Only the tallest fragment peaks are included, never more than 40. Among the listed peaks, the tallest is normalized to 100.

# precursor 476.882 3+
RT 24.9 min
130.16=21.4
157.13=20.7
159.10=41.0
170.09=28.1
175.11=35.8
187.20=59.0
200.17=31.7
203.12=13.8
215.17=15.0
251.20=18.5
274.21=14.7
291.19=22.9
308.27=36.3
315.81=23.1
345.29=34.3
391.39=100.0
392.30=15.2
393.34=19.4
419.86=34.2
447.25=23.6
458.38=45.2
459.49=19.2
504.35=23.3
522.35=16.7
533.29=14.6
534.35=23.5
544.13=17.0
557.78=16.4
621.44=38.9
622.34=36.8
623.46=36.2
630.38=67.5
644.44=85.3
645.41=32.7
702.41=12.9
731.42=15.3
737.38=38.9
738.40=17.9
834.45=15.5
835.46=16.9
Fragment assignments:
y1-H2O 157.13
imm. W 159.10
y1 175.11
y2-NH3 215.17
b2 274.21
y6 2+ 315.81
y3 345.29
b7-H2O 2+ 391.39
y4-H2O 458.38
y4-H2O isotope 459.49
y5 533.29
y6 630.38
Match: WSSDHADPGMLGR
Certainty: 0.99
PTMs: none; Backbone bonds with an ion: 5 of 12; Source protein: RIKEN cDNA 2900026A02 gene (2900026A02Rik, A0A1B0GR85); Protein's organism: Mus musculus

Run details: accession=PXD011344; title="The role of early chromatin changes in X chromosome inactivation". Species of origin: Mus musculus. The sample: strain: TX1072 female embryonic stem cell line or derived clone; material: embryonic stem cell nuclear extract; extract: anti-FLAG immunoprecipitation, on-bead digest. Proteins were cut into peptides with trypsin. Which instrument and fragmentation? Orbitrap Fusion and HCD. Fragment tolerance: 0.5 m/z.